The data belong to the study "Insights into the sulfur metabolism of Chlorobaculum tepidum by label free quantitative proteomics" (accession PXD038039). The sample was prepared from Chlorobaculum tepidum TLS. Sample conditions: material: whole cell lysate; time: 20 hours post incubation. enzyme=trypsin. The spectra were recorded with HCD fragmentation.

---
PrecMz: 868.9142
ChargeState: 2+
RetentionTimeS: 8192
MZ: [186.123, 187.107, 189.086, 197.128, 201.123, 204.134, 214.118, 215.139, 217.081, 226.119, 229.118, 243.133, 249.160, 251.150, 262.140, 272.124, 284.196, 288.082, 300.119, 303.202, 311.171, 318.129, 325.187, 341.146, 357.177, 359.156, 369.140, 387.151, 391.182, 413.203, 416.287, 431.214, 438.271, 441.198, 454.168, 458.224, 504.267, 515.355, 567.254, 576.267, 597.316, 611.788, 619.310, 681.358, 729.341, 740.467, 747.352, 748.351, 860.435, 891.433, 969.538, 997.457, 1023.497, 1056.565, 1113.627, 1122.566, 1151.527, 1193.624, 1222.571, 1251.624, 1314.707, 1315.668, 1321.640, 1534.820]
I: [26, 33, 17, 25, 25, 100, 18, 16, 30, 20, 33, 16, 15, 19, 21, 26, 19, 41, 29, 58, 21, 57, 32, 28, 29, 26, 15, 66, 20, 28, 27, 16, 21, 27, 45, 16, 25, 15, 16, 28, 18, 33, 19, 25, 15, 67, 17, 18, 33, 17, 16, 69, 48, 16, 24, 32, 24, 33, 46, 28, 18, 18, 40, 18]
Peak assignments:
- y2 +DK, 262.140
- y3 +E, 391.182
- y4 +I, 504.267
- y6 +EN, 747.352
- y7 +L, 860.435
- y8 +Y, 1023.497
- y9 +V, 1122.566
- b3 +VGD, 272.124
- b4 +D, 387.151
- y6-H2O, 729.341
- b4-H2O, 369.140
- a4, 359.156
Rank 1: VGDDVEVYLENIEDK 99%
Mods: none | Formula: C75H117N17O30 | Error: -0.8 ppm | Share of listed intensity explained: 19% | Bonds covered: 9 of 14 | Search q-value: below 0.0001 | Protein: 30S ribosomal protein S1 (rpsA, Q8KFN4)